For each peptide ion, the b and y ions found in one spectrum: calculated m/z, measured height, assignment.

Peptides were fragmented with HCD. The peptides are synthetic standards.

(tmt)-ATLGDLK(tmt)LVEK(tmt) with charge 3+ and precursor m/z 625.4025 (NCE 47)
301.207, 560 "b1" / 359.239, 30 "y4++" / 376.276, 620 "y1" / 402.255, 580 "b2" /
505.318, 380 "y2" / 515.339, 190 "b3" / 537.868, 40 "y5++" / 572.361, 150 "b4" /
579.368, 230 "b7++" / 594.410, 260 "y6++" / 604.387, 350 "y3" / 635.910, 90 "b8++" /
680.434, 60 "y8++" / 685.445, 60 "b9++" / 687.387, 1000 "b5" / 717.471, 310 "y4" /
736.976, 50 "y9++" / 749.966, 30 "b10++" / 787.500, 30 "y10++" / 800.472, 160 "b6"

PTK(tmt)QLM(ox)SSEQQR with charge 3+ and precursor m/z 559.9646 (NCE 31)
175.119, 120 "y1" / 199.108, 180 "b2" / 278.686, 240 "b3++" / 303.178, 50 "y2" /
342.716, 930 "b4++" / 399.258, 560 "b5++" / 431.236, 160 "y3" / 441.193, 80 "y7++" /
472.775, 160 "b6++" / 497.735, 80 "y8++" / 556.366, 280 "b3" / 559.807, 340 "b8++" /
624.329, 50 "b9++" / 647.311, 340 "y5" / 684.424, 190 "b4" / 734.343, 1000 "y6" /
740.393, 330 "y10++" / 790.917, 300 "y11++" / 881.378, 920 "y7" / 994.462, 210 "y8" /
1122.521, 70 "y9"

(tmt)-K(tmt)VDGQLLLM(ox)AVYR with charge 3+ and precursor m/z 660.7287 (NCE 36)
175.119, 230 "y1" / 294.218, 80 "b1++" / 338.182, 40 "y2" / 343.752, 70 "b2++" /
401.265, 1000 "b3++" / 429.776, 80 "b4++" / 437.251, 40 "y3" / 493.805, 560 "b5++" /
508.288, 120 "y4" / 550.347, 700 "b6++" / 587.428, 30 "b1" / 606.889, 690 "b7++" /
663.431, 370 "b8++" / 736.949, 70 "b9++" / 768.407, 50 "y6" / 772.468, 80 "b10++" /
801.523, 40 "b3" / 858.545, 20 "b4" / 903.534, 30 "b12++" / 986.604, 70 "b5" /
994.575, 20 "y8" / 1099.688, 30 "b6" / 1179.655, 60 "y10" / 1212.772, 40 "b7" /
1294.682, 10 "y11"

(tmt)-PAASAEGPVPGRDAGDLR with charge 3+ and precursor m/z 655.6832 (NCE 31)
175.119, 40 "y1" / 288.203, 670 "y2" / 398.260, 10 "b2" / 469.297, 10 "b3" /
531.289, 40 "y5" / 556.329, 10 "b4" / 605.320, 130 "y12++" / 627.366, 20 "b5" /
717.881, 60 "b13++" / 756.409, 90 "b6" / 784.395, 10 "y16++" / 813.430, 40 "b7" /
839.423, 1000 "b16++" / 895.965, 30 "b17++" / 1009.552, 30 "b9"

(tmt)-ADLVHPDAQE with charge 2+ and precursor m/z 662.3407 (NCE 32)
148.060, 20 "y1" / 276.119, 60 "y2" / 301.207, 30 "b1" / 347.156, 30 "y3" /
383.226, 250 "b5++" / 416.234, 350 "b2" / 431.753, 20 "b6++" / 489.266, 620 "b7++" /
524.785, 140 "b8++" / 529.318, 530 "b3" / 559.236, 160 "y5" / 588.814, 70 "b9++" /
628.387, 1000 "b4"

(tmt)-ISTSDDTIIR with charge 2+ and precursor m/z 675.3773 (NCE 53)
175.119, 1000 "y1" / 288.203, 140 "y2" / 343.254, 340 "b1" / 401.287, 80 "y3" /
430.286, 260 "b2" / 502.335, 300 "y4" / 531.334, 100 "b3" / 617.362, 110 "y5" /
618.366, 70 "b4" / 733.393, 200 "b5" / 848.420, 340 "b6" / 949.468, 40 "b7"

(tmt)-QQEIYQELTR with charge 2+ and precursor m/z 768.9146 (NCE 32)
175.119, 650 "y1" / 276.167, 110 "y2" / 358.229, 660 "b1" / 389.251, 420 "y3" /
405.211, 20 "y6++" / 486.287, 290 "b2" / 518.293, 100 "y4" / 615.330, 810 "b3" /
646.352, 120 "y5" / 728.414, 1000 "b4" / 809.415, 310 "y6" / 891.477, 550 "b5" /
922.499, 430 "y7" / 1019.536, 350 "b6" / 1051.542, 290 "y8" / 1148.578, 570 "b7" /
1179.600, 570 "y9" / 1261.663, 150 "b8" / 1362.710, 230 "b9"

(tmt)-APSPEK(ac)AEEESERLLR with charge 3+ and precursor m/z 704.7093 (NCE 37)
175.119, 790 "y1" / 279.198, 300 "y4++" / 288.203, 90 "y2" / 301.207, 820 "b1" /
343.719, 40 "y5++" / 387.235, 260 "y6++" / 398.260, 20 "b2" / 401.287, 150 "y3" /
441.250, 180 "b6++" / 451.756, 240 "y7++" / 476.769, 60 "b7++" / 485.292, 460 "b3" /
516.278, 280 "y8++" / 557.388, 70 "y4" / 580.799, 50 "y9++" / 616.318, 50 "y10++" /
701.370, 290 "y11++" / 711.387, 390 "b5" / 765.892, 20 "y12++" / 773.463, 60 "y6" /
814.418, 280 "y13++" / 856.420, 120 "b13++" / 857.934, 80 "y14++" / 881.493, 140 "b6" /
902.505, 50 "y7" / 906.460, 1000 "y15++" / 912.962, 110 "b14++" / 952.530, 100 "b7" /
969.505, 220 "b15++" / 1031.548, 50 "y8" / 1081.573, 100 "b8" / 1160.591, 30 "y9" /
1210.615, 40 "b9" / 1231.628, 40 "y10" / 1339.658, 20 "b10" / 1555.733, 20 "b12"

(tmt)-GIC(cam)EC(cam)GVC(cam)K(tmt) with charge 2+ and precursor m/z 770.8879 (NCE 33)
287.192, 500 "b1" / 376.276, 520 "y1" / 400.276, 770 "b2" / 536.306, 1000 "y2" /
560.306, 360 "b3" / 635.375, 150 "y3" / 689.349, 630 "b4" / 692.396, 600 "y4" /
849.380, 330 "b5" / 852.427, 660 "y5" / 906.401, 470 "b6" / 981.469, 350 "y6" /
1005.469, 640 "b7" / 1141.500, 810 "y7" / 1165.500, 280 "b8" / 1254.584, 180 "y8"

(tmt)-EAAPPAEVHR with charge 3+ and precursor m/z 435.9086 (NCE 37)
175.119, 140 "y1" / 312.178, 40 "y2" / 354.693, 40 "y6++" / 359.213, 120 "b1" /
403.219, 20 "y7++" / 411.246, 90 "y3" / 430.250, 520 "b2" / 501.287, 1000 "b3" /
540.289, 120 "y4" / 598.340, 20 "b4" / 611.326, 210 "y5" / 708.379, 450 "y6" /
805.432, 20 "y7"

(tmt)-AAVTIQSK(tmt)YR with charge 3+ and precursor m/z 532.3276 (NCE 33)
175.119, 670 "y1" / 301.207, 250 "b1" / 338.182, 70 "y2" / 348.224, 50 "y3++" /
372.244, 220 "b2" / 391.740, 110 "y4++" / 455.769, 110 "y5++" / 471.313, 440 "b3" /
512.311, 230 "y6++" / 562.835, 180 "y7++" / 572.361, 1000 "b4" / 612.369, 180 "y8++" /
629.400, 530 "b8++" / 647.888, 540 "y9++" / 685.445, 240 "b5" / 710.932, 650 "b9++" /
782.472, 70 "y4" / 813.503, 40 "b6" / 1023.615, 50 "y6" / 1124.662, 70 "y7"

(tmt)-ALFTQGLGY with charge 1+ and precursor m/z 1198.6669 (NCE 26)
301.207, 110 "b1" / 414.291, 250 "b2" / 537.267, 20 "y5" / 561.360, 400 "b3" /
638.314, 20 "y6" / 662.407, 370 "b4" / 785.383, 20 "y7" / 790.466, 540 "b5" /
847.488, 540 "b6" / 898.467, 40 "y8" / 960.572, 1000 "b7" / 1017.593, 430 "b8"

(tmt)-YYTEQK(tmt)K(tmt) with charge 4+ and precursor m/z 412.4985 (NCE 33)
367.270, 350 "y2++" / 376.276, 320 "y1" / 431.300, 1000 "y3++" / 495.821, 590 "y4++" /
546.345, 740 "y5++" / 556.297, 650 "b2" / 657.345, 50 "b3"

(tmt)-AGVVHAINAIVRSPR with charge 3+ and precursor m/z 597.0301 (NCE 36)
175.119, 450 "y1" / 258.156, 30 "y4++" / 272.172, 110 "y2" / 301.207, 70 "b1" /
347.216, 1000 "b5++" / 358.229, 90 "b2" / 359.204, 120 "y3" / 382.734, 600 "b6++" /
399.751, 30 "y7++" / 439.276, 100 "b7++" / 457.297, 280 "b3" / 496.298, 270 "b8++" /
513.314, 50 "y9++" / 531.817, 170 "b9++" / 548.833, 60 "y10++" / 556.366, 780 "b4" /
617.362, 140 "y11++" / 666.897, 110 "y12++" / 693.424, 80 "b5" / 716.431, 80 "y13++" /
727.457, 50 "y6" / 744.942, 100 "y14++" / 764.462, 50 "b6" / 912.537, 80 "y8"